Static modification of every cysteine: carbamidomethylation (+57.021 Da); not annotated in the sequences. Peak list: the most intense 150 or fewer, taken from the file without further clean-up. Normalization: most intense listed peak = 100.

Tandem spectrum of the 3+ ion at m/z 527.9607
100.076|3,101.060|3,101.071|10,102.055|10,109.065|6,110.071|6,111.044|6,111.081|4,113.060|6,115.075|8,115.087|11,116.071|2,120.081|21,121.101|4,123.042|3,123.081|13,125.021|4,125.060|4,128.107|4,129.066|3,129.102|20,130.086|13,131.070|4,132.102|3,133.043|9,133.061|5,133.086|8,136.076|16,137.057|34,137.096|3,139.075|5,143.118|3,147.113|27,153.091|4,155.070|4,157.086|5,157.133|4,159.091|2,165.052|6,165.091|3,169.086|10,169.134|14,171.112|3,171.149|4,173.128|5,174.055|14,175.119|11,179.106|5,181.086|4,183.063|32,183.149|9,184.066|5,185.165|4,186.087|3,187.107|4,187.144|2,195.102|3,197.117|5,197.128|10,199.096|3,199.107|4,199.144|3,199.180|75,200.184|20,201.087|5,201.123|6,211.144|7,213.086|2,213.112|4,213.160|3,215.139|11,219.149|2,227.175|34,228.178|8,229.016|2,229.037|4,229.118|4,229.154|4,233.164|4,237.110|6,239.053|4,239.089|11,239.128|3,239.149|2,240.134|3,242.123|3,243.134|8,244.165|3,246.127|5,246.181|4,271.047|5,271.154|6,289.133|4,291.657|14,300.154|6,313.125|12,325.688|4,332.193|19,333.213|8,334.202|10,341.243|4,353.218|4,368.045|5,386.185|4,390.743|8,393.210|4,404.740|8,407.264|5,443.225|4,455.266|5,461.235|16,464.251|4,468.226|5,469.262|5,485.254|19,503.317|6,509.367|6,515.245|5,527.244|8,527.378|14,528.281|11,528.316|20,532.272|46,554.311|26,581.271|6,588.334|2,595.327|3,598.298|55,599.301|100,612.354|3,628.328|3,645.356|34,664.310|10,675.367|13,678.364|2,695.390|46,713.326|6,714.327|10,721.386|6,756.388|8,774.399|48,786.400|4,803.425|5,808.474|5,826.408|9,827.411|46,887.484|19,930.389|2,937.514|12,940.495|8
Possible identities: {"CKPVPLLELAEGQK": "high, 99%"}
Molecular formula: C70H120N18O21S
Monoisotopic mass: 1580.8596 Da
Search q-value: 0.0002
From protein: Protein NEDD1 (NEDD1, Q8NHV4)
Observed mass: 1580.860 Da
Residues the ladder does not order: C1-K2, G12-Q13
Ion assignments: 147.113 is y1; 332.193 is y3; 461.235 is y4; 532.272 is y5; 645.356 is y6; 774.399 is y7; 887.484 is y8; 289.133 is b2; 386.185 is b3; 485.254 is b4; 243.134 is b4++; 291.657 is b5++; 695.390 is b6; 808.474 is b7; 404.740 is b7++; 937.514 is b8; 469.262 is b8++; 129.102 is y1-H2O; 130.086 is y1-NH3; 443.225 is y4-H2O; 515.245 is y5-NH3; 628.328 is y6-NH3; 756.388 is y7-H2O; 468.226 is b4-NH3; 678.364 is b6-NH3; 133.043 is a1; 407.264 is int(PVPL); 101.071 is imm Q; 102.055 is imm E

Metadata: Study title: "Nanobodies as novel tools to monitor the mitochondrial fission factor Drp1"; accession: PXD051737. Taxon: Homo sapiens. Sample conditions: strain: U2OS; material: cell lysate pull-down (bound fraction); extract: nanotrap immunoprecipitation. Protease used: trypsin. Spectra from Q Exactive HF. Fragment m/z values are singly charged equivalents where a charge could be assigned, and as recorded otherwise.